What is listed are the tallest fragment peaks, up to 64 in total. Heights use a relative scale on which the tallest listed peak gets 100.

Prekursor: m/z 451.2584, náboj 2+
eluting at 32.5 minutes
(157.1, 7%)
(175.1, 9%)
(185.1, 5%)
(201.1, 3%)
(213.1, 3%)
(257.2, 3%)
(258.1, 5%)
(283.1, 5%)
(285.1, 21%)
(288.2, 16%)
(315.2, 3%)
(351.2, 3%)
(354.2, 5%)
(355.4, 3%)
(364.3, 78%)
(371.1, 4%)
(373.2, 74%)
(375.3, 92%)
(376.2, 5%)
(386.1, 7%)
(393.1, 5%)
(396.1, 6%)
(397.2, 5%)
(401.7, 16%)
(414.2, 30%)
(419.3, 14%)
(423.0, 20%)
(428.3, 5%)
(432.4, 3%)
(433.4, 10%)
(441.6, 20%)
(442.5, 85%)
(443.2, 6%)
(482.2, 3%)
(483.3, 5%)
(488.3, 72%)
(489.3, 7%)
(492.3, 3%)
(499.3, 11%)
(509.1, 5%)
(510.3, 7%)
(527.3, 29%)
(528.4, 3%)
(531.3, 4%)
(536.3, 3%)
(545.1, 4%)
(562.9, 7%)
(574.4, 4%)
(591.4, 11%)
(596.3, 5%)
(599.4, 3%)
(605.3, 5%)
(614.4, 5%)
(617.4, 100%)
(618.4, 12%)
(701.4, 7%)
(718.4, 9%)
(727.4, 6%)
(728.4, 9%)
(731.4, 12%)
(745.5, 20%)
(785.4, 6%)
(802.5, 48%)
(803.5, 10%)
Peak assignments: 157.1 is b2, 175.1 is y1, 257.2 is a3, 285.1 is b3, 288.2 is y2, 373.2 is y6++, 375.3 is y3, 376.2 is y3 13C, 396.1 is b4-H2O, 401.7 is y7++, 414.2 is b4, 442.5 is p-H2O++, 488.3 is y4, 489.3 is y4 13C, 499.3 is a5, 510.3 is b5-NH3, 527.3 is b5, 528.4 is b5 13C, 596.3 is b6-H2O, 599.4 is y5-H2O, 614.4 is b6, 617.4 is y5, 618.4 is y5 13C, 728.4 is y6-NH3, 745.5 is y6, 785.4 is y7-NH3, 802.5 is y7, 803.5 is y7 13C
Call: VGQEISLR - 99%
Monoisotopic mass: 900.5029 Da; Error: -0.7 ppm; Intensity explained: 70%; Bond coverage: 7 of 7; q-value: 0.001; Order not fixed by the main ion series: none

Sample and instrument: The digesting enzyme was trypsin. Spectra from LTQ Orbitrap Velos, fragmentation method CID. Low-resolution MS/MS; allow 0.5 m/z on fragment masses.